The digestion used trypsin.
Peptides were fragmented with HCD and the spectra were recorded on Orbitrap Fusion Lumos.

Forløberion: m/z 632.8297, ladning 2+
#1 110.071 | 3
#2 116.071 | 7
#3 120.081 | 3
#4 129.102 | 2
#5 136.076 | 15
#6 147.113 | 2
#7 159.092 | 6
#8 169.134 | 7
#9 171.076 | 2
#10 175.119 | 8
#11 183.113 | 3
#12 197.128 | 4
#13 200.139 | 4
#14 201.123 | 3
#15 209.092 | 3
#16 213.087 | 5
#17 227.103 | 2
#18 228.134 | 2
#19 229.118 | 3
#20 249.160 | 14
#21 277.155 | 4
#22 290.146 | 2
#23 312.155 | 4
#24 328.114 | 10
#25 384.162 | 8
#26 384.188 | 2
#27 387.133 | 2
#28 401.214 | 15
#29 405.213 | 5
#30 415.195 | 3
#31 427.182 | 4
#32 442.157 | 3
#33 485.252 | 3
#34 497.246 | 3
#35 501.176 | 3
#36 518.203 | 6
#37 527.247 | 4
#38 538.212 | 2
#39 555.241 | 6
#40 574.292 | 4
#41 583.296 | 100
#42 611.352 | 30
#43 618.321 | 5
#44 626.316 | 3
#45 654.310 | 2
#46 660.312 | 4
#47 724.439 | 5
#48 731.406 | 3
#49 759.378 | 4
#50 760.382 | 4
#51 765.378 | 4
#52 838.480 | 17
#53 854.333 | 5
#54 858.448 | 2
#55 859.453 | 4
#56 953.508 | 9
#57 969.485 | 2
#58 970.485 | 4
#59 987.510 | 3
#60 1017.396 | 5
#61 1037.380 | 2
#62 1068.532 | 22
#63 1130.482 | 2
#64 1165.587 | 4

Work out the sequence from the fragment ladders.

In neutral form, the 2+ precursor at m/z 632.8297 has a mass of 1263.645 Da.

y ladder (C-terminus first), start = water + proton (19.018):
y1 175.119: +156.101 = R
y3 401.214: +226.095 = a mass that would fit E + P
y5 611.352: +210.138 = a mass that would fit L/I + P
y6 724.439: +113.087 = L/I
y7 838.480: +114.041 = N
y8 953.508: +115.028 = maybe D
y9 1068.532: +115.024 = maybe D
y10 1165.587: +97.055 = P
Last y -> MH+ (whole peptide): 99.07 = V

Series: b; read from: N-terminus; start: a proton (1.007):
b2 197.128: +196.121 = a mass that would fit P + V
b3 312.155: +115.027 = maybe D
b4 427.182: +115.027 = maybe D
b6 654.310: +227.128 = a mass that would fit A + R, or L/I + N, or Q + V

These singly charged ions give only part of the sequence: VP[115.027 Da][115.027 Da]NL[210.138 Da][226.095 Da]R. Each L may be isoleucine.

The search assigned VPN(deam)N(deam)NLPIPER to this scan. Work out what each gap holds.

The gap of 115.027 is N(deam), calculated 115.027.
The gap of 115.027 is N(deam), calculated 115.027.
The gap of 210.138 is PI, calculated 210.137.
The gap of 226.095 is PE, calculated 226.095.
Its calculated mass is 1263.646 Da, and the precursor gives 1263.645.

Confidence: confident, 99%
Identified fragments:
y10++ 583.296
y5 611.352
y9 1068.532
y7 838.480
y3 401.214
internal-PN(deam)N(deam) 328.114
y8 953.508
y1 175.119
a2 169.134
internal-PN(deam)N(deam)NL 555.241
y6 724.439
internal-PN(deam) 213.087
b2 197.128
y10-H2O++ 574.292
y10 1165.587
internal-NL-CO 200.139
b4 427.182
b3 312.155
internal-PE-H2O 209.092
internal-PN(deam)N(deam)N 442.157
a6 626.316
y3-NH3 384.188
internal-NL 228.134
internal-PE 227.103
b6 654.310